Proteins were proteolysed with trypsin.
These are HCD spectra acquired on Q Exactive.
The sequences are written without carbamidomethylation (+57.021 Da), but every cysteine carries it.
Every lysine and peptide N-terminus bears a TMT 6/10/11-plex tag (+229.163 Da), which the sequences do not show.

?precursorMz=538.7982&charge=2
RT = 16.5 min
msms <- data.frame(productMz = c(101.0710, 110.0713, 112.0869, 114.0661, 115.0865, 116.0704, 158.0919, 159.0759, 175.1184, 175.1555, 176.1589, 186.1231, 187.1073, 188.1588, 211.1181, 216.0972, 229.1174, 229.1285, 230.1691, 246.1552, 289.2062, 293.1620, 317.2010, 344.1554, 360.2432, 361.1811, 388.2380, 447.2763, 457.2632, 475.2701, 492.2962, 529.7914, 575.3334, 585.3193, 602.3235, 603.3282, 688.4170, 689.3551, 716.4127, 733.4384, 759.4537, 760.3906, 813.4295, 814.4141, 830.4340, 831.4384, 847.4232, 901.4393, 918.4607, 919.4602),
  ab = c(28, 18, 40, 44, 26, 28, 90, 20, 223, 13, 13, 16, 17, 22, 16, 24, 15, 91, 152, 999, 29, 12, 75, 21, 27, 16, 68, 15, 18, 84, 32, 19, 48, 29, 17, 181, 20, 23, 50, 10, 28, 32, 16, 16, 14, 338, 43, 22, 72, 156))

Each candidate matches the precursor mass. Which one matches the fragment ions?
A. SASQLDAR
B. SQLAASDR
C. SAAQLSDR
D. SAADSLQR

Select A (SASQLDAR).

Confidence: 99%
Explained peaks: y1 = 175.1184, y2 = 246.1552, y3 = 361.1811, y5 = 602.3235, y6 = 689.3551, y7 = 760.3906, b1 = 317.2010, b2 = 388.2380, b3 = 475.2701, b4 = 603.3282, b5 = 716.4127, b6 = 831.4384, y1-17 = 158.0919, y2-17 = 229.1285, y3-17 = 344.1554, b3-18 = 457.2632, b4-18 = 585.3193, b6-18 = 813.4295, b6-17 = 814.4141, a1 = 289.2062, a2 = 360.2432, a3 = 447.2763, a4 = 575.3334, a5 = 688.4170, prec-18(2+) = 529.7914, int(AS) = 159.0759, int(SQ) = 216.0972, int(LD) = 229.1174, immonium Q = 101.0710, immonium R-17 = 112.0869, intact tag = 230.1691